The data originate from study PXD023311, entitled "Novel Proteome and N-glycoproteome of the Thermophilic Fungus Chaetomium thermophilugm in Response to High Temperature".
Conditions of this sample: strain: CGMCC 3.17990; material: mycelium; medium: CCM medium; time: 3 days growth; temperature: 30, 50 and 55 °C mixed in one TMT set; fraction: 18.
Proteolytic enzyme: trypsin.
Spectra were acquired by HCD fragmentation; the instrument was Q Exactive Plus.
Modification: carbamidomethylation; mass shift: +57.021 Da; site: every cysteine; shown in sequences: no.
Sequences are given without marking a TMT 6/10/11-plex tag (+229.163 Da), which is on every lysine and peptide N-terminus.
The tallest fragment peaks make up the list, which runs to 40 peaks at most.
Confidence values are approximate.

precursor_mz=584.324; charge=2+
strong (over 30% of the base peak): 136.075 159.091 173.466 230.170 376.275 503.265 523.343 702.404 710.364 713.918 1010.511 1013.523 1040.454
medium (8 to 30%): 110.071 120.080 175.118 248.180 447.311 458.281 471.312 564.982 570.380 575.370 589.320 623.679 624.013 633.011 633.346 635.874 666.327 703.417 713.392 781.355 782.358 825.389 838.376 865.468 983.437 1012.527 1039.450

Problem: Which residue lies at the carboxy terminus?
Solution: Arginine, R.

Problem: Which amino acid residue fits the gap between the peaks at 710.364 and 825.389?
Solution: They sit 115.025 apart, and that matches aspartate (D) (residue mass 115.027).

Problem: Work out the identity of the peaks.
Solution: intact tag = 230.17, imm. Y = 136.08, b4 = 702.40, y5 = 710.36, y1 = 175.12, b5 = 865.47, b2 = 458.28, b3 = 589.32, y6 = 825.39

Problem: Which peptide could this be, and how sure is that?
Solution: LDMLYQR
Conf.: 0.99
Likely co-fragmented peptide: ASDYDGSGGWFK/3 at m/z 583.29, with y1 = 376.28, b3 = 503.27, y2 = 523.34, b4 = 666.33, b5 = 781.36, b6 = 838.38, b9 = 1039.45